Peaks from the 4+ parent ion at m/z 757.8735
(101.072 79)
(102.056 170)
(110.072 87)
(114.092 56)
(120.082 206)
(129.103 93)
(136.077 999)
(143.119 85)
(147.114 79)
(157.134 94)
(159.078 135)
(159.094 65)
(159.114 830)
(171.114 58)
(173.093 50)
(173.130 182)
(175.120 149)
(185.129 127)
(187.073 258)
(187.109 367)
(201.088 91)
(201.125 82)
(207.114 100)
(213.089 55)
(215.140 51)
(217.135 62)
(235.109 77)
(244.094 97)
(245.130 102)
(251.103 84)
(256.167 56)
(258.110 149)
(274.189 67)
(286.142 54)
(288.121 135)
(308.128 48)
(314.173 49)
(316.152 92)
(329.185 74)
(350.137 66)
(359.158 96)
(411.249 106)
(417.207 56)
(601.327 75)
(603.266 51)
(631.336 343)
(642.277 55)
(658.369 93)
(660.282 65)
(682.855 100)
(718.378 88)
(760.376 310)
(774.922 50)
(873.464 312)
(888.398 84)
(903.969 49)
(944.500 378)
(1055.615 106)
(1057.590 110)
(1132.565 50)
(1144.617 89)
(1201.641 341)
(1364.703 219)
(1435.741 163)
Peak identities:
136.077	Imm-Y
159.114	a2
944.500	y8
187.109	b2
631.336	y5
1201.641	y11
873.464	y7
760.376	y6
187.073	internal GE
1364.703	y12
173.130	internal SL-CO
102.056	Imm-E
1435.741	y13
258.110	internal GEA
175.120	y1
159.078	internal TG
288.121	internal ETG
185.129	internal AL
1057.590	y9
411.249	y3
207.114	internal YA-CO
682.855	y12^2
244.094	internal GEG
359.158	internal ATGE
157.134	internal AL-CO
316.152	b3
201.088	internal EA
1144.617	y10
718.378	y13^2
110.072	Imm-H
143.119	internal GI-CO
888.398	b9
201.125	internal SL
235.109	internal YA
601.327	y11^2
329.185	internal GSLA
274.189	y2
350.137	internal DYA
660.282	b7
171.114	internal GI
256.167	internal ALA
642.277	b7-H2O
286.142	internal GID
603.266	b6
173.093	internal AT
774.922	y14^2
314.173	internal EAL
308.128	internal YGS
Likeliest peptide: SVETGEGIDYATGEALAYGSLALEGYHVR
P(correct): 99%
Other candidates: none found
Formula: C133H202N34O47
Theoretical neutral mass: 3027.4462 Da
Precursor error: +6.2 ppm
Explained intensity: 86%
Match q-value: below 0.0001
Protein match: 2-oxoglutarate dehydrogenase, mitochondrial (KGD1, A0A1D8PJ26)
Observed mass: 3027.465 Da
Stretches of unproven order: S1-V2, T4-E6, I8-D9, Y10-A15, G25-Y26

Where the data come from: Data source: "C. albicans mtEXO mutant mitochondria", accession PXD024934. Taxonomy: Candida albicans. Protease: trypsin. How were the spectra acquired? On LTQ Orbitrap Elite, using HCD.